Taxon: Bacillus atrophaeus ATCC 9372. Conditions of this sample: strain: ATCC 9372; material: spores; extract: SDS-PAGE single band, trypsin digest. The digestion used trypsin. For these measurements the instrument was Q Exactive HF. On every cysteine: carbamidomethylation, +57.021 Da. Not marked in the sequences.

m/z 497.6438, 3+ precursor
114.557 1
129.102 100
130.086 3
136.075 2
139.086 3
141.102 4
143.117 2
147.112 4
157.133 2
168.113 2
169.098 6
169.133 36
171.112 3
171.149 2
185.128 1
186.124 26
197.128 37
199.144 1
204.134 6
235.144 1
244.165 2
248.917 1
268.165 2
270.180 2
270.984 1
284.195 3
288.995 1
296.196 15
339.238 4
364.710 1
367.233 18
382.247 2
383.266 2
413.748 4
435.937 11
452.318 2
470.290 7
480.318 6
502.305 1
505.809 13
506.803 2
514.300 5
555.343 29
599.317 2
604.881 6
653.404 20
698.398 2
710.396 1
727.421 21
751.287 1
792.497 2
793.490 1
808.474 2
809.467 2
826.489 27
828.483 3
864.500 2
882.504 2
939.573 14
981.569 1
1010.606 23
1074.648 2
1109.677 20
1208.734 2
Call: GKPVVAIVGRPNVGK [confident]
Formula: C67H119N21O17 | Precursor mass error: +0.2 ppm | Explained intensity: 91% | Bonds covered: 10 of 14 | Neutral mass: 1489.910 Da
Fragment annotation: 147.112 (y1), 204.134 (y2), 514.300 (y5), 727.421 (y7), 826.489 (y8), 413.748 (y8++), 939.573 (y9), 470.290 (y9++), 1010.606 (y10), 505.809 (y10++), 1109.677 (y11), 555.343 (y11++), 604.881 (y12++), 653.404 (y13++), 435.937 (y13+++), 186.124 (b2), 382.247 (b4), 129.102 (y1-H2O), 130.086 (y1-NH3), 710.396 (y7-NH3), 809.467 (y8-NH3), 168.113 (b2-H2O), 169.098 (b2-NH3), 268.165 (b6-NH3++), 143.117 (int VA-CO), 157.133 (int AI-CO), 169.133 (int PV-CO), 171.112 (int VA), 171.149 (int VV-CO), 185.128 (int AI), 197.128 (int PV), 199.144 (int VV), 270.180 (int VVA), 284.195 (int VAI), 296.196 (int PVV), 367.233 (int PVVA), 383.266 (int VVAI), 480.318 (int PVVAI)